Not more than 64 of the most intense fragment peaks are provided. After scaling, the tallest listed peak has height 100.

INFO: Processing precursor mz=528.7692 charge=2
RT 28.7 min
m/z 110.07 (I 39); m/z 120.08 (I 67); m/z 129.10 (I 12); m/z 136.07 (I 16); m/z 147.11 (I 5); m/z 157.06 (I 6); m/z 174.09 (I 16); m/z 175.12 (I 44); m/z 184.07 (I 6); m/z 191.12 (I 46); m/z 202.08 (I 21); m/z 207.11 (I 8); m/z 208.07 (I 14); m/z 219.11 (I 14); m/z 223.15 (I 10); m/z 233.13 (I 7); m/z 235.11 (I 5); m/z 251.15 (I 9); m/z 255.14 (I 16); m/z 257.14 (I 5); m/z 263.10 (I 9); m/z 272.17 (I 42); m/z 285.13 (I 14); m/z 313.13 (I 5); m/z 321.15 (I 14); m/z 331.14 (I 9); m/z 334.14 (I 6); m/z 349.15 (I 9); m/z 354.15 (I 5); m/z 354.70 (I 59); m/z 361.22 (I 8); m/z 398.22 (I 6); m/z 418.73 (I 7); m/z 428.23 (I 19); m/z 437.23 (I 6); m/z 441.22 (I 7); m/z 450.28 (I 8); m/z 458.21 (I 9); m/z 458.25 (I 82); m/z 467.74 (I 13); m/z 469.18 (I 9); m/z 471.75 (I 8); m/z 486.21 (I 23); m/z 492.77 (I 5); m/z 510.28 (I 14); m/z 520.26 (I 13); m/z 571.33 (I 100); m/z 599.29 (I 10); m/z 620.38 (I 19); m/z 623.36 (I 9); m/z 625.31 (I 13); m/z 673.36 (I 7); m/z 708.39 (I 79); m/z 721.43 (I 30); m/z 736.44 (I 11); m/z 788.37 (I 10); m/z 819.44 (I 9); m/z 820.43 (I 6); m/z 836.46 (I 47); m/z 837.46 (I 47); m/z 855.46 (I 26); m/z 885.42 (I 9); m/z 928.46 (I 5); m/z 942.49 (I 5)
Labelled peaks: 571.33 [y4], 458.25 [y3], 708.39 [y5], 120.08 [imm F], 354.70 [y5++], 175.12 [y1], 272.17 [y2], 110.07 [imm H], 855.46 [y6], 486.21 [b4], 202.08 [b2], 428.23 [y6++], 255.14 [y2-NH3], 174.09 [a2], 285.13 [internal FH], 321.15 [a3], 520.26 [prec-NH3++], 223.15 [internal HI-CO], 599.29 [b5], 349.15 [b3], 251.15 [internal HI], 331.14 [b3-H2O], 469.18 [b4-NH3], 458.21 [a4], 207.11 [internal SF-CO], 471.75 [y7++], 441.22 [y3-NH3], 437.23 [internal HIW], 398.22 [internal FHI], 184.07 [b2-H2O], 942.49 [y7], 257.14 [internal FH-CO], 235.11 [internal SF]
Putative peptide: NSFHIWPR 99%
Modifications: none; Chemical formula: C50H69N15O11; Theoretical neutral mass: 1055.5301 Da; Precursor mass error: -5.9 ppm; Taxon: Flavobacterium johnsoniae; Measured neutral mass: 1055.524 Da; Order taken from the database: none
Probable co-eluting peptide: AFDTGLFKR [z=2] - 219.11 [b2], 334.14 [b3], 450.28 [y3], 620.38 [y5], 721.43 [y6], 836.46 [y7]

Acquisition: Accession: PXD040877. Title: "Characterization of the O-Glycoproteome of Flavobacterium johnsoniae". Species sampled: Flavobacterium johnsoniae UW101. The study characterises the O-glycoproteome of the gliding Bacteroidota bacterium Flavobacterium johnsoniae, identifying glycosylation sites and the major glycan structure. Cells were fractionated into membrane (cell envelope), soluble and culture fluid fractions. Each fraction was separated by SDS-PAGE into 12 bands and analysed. The sample: strain: UW101; material: soluble fraction; extract: SDS-PAGE gel bands, trypsin digest. Cleaved with trypsin. MS instrument: Orbitrap Fusion Lumos.